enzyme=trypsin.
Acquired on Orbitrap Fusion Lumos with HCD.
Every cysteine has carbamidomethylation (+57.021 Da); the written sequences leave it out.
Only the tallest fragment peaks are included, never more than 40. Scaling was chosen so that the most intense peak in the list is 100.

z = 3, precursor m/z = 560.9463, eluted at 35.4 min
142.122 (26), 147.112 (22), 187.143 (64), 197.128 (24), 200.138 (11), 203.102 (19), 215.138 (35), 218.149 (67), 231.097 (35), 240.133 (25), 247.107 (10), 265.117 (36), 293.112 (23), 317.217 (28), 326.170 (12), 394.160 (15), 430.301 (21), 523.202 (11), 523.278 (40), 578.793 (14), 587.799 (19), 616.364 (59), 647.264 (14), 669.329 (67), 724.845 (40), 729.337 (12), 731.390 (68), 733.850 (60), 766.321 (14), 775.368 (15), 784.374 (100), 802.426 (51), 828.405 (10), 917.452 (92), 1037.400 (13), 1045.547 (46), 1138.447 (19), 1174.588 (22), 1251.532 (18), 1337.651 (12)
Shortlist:
* ITEYEKDAN(+0.98)GELVAK, probability 99%
Modified residues: deamidation on N9
Elemental formula: C73H117N17O28
Monoisotopic mass: 1679.8254 Da
Matched intensity: 89%
Backbone bonds with an ion: 13 of 14
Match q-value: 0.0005
Precursor neutral mass: 1679.817 Da
Marked peaks:
ion	m/z
y1	147.112
a2	187.143
b2-H2O	197.128
y2-H2O	200.138
int. TE-CO	203.102
b2	215.138
y2	218.149
int. TE	231.097
int. EY-CO	265.117
int. EY	293.112
y3	317.217
b3-H2O	326.170
int. TEY	394.160
y4	430.301
int. TEYE	523.202
y10++	523.278
y11-H2O++	578.793
y11++	587.799
y6	616.364
y12++	669.329
y13-H2O++	724.845
y7	731.390
y13++	733.850
y14-H2O++	775.368
y14++	784.374
y8	802.426
y9	917.452
y10	1045.547
y11	1174.588
b11	1251.532
y12	1337.651